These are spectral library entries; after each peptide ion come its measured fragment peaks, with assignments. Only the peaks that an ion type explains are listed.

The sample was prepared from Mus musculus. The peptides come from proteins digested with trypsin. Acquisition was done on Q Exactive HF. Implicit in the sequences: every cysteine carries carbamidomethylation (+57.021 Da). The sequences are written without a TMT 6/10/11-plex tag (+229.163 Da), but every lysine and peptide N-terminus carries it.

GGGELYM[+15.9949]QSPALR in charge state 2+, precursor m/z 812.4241
101.072	58 [Q immonium]
112.087	54 [R-NH3 immonium]
136.076	202 [Y immonium]
158.093	84 [y1-NH3]
175.119	488 [y1]
230.171	999 [tag ion]
256.130	68 [internal-SPA]
271.177	102 [y2-NH3]
282.181	54 [internal-PAL]
287.192	113 [b1]
316.219	46 [a2]
344.213	109 [b2]
401.234	67 [b3]
439.267	175 [y4-NH3]
456.293	228 [y4]
502.283	178 [a4]
526.300	64 [y5-NH3]
530.278	507 [b4]
543.327	69 [y5]
615.368	165 [a5]
643.362	521 [b5]
654.354	143 [y6-NH3]
671.384	93 [y6]
754.422	87 [y7-CH4SO]
778.432	395 [a6]
780.424	954 [precursor-CH4SO^2]
806.426	362 [b6]
889.464	195 [b7-CH4SO]
917.485	75 [y8-CH4SO]
1017.522	129 [b8-CH4SO]
1030.572	110 [y9-CH4SO]
1104.552	93 [b9-CH4SO]
1273.658	63 [y12-CH4SO]
Match confidence: 0.99